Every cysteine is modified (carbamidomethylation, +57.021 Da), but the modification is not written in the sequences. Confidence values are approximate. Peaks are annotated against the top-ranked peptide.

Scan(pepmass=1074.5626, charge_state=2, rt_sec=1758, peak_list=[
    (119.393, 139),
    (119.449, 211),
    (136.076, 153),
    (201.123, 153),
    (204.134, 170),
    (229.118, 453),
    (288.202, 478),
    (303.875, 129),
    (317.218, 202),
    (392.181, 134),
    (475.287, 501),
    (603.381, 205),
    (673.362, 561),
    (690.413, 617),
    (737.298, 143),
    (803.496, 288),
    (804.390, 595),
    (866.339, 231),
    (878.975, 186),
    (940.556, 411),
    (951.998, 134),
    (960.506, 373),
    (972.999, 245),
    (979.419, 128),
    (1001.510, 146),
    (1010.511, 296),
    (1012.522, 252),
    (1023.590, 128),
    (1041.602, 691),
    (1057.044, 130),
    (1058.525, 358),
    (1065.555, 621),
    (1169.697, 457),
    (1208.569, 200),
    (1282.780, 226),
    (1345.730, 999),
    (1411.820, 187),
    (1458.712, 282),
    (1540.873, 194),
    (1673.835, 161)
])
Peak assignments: y(2) 204.134, y(3) 317.218, y(5) 475.287, y(6) 603.381, y(7) 690.413, y(8) 803.496, y(9) 940.556, y(10) 1041.602, y(11) 1169.697, y(12) 1282.780, y(13) 1411.820, y(14) 1540.873, y(16)^2 878.975, y(17)^2 960.506, b(2) 229.118, b(3) 392.181, b(6) 737.298, b(7) 866.339, b(8) 979.419, b(10) 1208.569, b(12) 1458.712, b(14) 1673.835, b(17)^2 972.999, b(18)^2 1001.510, y(10)-18 1023.590, y(17)-17^2 951.998, a(2) 201.123, p-18^2 1065.555, imm Y 136.076
Call: VEYSEEELKTHISKGTLGK - 0.99
Mods: none
Elemental formula: C94H154N24O33
Calculated monoisotopic mass: 2147.1110 Da
Precursor error: -0.2 ppm
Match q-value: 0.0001
From protein: X-ray repair cross-complementing protein 6 (XRCC6, P12956)
Protein positions: 557-575
Precursor neutral mass: 2147.111 Da

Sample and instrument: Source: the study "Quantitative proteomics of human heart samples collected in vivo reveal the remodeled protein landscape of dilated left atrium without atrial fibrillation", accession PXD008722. The analysed material came from Homo sapiens. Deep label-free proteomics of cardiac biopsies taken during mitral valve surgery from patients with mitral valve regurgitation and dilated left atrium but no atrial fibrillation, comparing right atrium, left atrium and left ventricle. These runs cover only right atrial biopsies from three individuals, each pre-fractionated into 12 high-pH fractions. The sample: material: right atrium biopsy; clinical group: mitral valve regurgitation; fraction: 12. Cleavage enzyme: trypsin. Tandem mass spectra were obtained on Q Exactive by means of HCD fragmentation.